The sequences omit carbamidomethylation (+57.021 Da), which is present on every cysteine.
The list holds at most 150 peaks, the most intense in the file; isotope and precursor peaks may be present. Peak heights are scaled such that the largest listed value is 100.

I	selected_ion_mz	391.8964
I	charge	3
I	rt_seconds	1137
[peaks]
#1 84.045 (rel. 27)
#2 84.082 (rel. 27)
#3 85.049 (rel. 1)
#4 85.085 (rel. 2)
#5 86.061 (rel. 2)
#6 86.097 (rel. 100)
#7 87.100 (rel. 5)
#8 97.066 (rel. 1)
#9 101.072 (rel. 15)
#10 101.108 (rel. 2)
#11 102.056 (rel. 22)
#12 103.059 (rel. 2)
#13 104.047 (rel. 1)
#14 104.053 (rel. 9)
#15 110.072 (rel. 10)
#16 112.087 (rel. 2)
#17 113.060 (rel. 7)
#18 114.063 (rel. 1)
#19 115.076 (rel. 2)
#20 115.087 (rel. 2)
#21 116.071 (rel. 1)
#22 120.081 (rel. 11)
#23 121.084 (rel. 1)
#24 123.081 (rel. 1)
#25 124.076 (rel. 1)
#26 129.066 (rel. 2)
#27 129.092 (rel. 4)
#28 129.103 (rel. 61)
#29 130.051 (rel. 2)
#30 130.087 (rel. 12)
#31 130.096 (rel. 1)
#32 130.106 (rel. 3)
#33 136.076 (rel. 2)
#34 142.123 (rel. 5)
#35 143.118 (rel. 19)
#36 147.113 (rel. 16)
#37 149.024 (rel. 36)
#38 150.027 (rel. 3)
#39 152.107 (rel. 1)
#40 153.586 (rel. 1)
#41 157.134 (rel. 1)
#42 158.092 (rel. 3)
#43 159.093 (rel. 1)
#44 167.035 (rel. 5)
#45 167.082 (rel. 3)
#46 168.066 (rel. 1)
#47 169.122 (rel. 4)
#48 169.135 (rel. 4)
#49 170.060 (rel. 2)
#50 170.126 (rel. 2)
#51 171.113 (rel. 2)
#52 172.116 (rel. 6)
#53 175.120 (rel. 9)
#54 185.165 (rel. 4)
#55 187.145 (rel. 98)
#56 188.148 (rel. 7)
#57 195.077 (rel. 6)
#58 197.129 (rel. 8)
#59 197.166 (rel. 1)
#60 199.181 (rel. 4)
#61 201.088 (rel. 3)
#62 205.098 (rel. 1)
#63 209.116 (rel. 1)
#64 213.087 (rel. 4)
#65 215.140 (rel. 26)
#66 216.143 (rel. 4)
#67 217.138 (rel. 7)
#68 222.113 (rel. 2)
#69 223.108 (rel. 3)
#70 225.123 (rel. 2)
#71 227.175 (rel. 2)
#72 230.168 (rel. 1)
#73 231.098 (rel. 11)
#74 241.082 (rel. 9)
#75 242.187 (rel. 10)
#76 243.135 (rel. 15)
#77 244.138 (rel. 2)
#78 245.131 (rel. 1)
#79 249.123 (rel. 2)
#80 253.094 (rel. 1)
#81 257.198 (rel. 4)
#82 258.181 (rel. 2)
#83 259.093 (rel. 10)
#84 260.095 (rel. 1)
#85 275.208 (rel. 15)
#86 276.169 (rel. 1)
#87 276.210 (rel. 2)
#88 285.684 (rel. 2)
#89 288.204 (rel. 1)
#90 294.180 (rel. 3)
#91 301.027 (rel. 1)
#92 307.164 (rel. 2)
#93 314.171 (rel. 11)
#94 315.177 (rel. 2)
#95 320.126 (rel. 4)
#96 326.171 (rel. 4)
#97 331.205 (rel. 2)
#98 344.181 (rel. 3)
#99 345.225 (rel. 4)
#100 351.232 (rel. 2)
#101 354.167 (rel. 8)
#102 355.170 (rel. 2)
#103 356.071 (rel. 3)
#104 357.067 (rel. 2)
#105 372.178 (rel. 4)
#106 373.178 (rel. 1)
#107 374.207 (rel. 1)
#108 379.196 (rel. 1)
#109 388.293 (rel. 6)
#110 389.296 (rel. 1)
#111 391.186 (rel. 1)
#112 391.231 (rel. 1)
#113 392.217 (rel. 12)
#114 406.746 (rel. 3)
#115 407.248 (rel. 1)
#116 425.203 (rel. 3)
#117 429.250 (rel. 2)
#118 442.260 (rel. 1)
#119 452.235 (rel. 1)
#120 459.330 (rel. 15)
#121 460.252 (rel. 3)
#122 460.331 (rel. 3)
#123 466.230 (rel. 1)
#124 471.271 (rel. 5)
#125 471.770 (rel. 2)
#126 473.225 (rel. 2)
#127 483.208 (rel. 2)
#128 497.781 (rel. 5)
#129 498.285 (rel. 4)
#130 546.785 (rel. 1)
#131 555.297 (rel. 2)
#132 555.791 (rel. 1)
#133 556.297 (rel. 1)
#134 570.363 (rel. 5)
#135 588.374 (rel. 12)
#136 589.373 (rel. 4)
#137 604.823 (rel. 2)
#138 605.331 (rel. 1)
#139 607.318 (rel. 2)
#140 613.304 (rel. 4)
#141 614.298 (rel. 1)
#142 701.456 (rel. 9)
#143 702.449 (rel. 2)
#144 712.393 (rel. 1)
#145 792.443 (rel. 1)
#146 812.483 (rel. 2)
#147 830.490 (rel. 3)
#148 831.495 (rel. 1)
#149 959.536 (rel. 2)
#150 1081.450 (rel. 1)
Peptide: TLEELEALKK (almost certain)
Mods: none; Chemical formula: C52H92N12O18; Monoisotopic mass: 1172.6653 Da; Bond coverage: 8 of 9; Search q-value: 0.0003; Observed mass: 1172.667 Da; Order not shown by the fragments: T1-L2
Annotated peaks:
imm. E-H2O	84.045
imm. K-NH3	84.082
imm. E-H2O iso1	85.049
imm. K-NH3 iso1	85.085
imm. L/I	86.097
imm. L/I iso1	87.100
imm. K	101.108
imm. E	102.056
imm. E iso1	103.059
y1-H2O	129.103
y1-NH3	130.087
y1	147.113
a2	187.145
a2 iso1	188.148
b2-H2O	197.129
int. EA	201.088
b2	215.140
b2 iso1	216.143
int. LE-H2O	225.123
y4^2	230.168
int. EE-CO	231.098
int. EE-H2O	241.082
int. LK	242.187
int. LE	243.135
int. LE iso1	244.138
y2-H2O	257.198
y2-NH3	258.181
int. EE	259.093
int. EE iso1	260.095
y2	275.208
y2 iso1	276.210
y5-H2O^2	285.684
int. LEA	314.171
int. LEA iso1	315.177
b3-H2O	326.171
b3	344.181
y6^2	351.232
int. LEE-H2O	354.167
int. LEE-H2O iso1	355.170
int. LEE	372.178
int. LEE iso1	373.178
y3	388.293
y3 iso1	389.296
y7-H2O^2	406.746
y7-H2O^2 iso1	407.248
y4	459.330
y4 iso1	460.331
y8-H2O^2	471.271
y8-H2O^2 iso1	471.770
b4	473.225
y5-H2O	570.363
y5	588.374
y5 iso1	589.373
y6	701.456
y7-H2O	812.483
y8	959.536

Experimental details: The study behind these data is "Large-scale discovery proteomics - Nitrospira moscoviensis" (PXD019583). Biological source: Nitrospira moscoviensis. Experimental condition: strain: M-1; genome: NZ_CP011801.1; material: cells; medium: NOB mineral salts medium with nitrite; setting: membrane bioreactor, steady state; extract: membrane protein fraction (DDM solubilised). Protease for the digest: trypsin. Which instrument? Q Exactive.